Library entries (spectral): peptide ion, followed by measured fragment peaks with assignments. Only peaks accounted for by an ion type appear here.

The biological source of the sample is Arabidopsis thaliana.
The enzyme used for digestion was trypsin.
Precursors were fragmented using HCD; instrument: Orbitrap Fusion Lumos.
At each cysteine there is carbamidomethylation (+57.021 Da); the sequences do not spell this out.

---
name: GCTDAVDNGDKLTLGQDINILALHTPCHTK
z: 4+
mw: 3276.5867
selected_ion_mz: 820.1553
mz: [190.06,217.08,218.06,228.13,248.16,270.11,288.12,301.11,385.22,440.71,505.17,624.29,642.30,702.87,743.35,816.93,862.40,880.41,892.13,900.46,909.47,925.15,966.01,966.51,975.48,987.17,987.50,993.49,1016.53,1020.85,1046.52,1064.53,1159.60,1177.61,1290.69,1404.74]
intensity: [30,26,77,14,18,17,40,22,16,13,14,18,100,15,64,14,16,67,19,14,41,18,17,32,13,16,33,42,28,20,17,66,17,57,14,27]
assignment: ["a2","internal-TD","b2","internal-IN","y2","internal-TDA-H2O","internal-TDA","internal-GQD","y3","y7++","b5","y5-H2O","y5","y12++","y6","y14++","y7-H2O","y7","y24+++","y16-H2O++","y16++","y25+++","y17++","y17++ iso1","y8-H2O","y27+++","y27+++ iso1","y8","y18++","y28+++","y9-H2O","y9","y10-H2O","y10","y11","y12"]
Probability correct: 0.99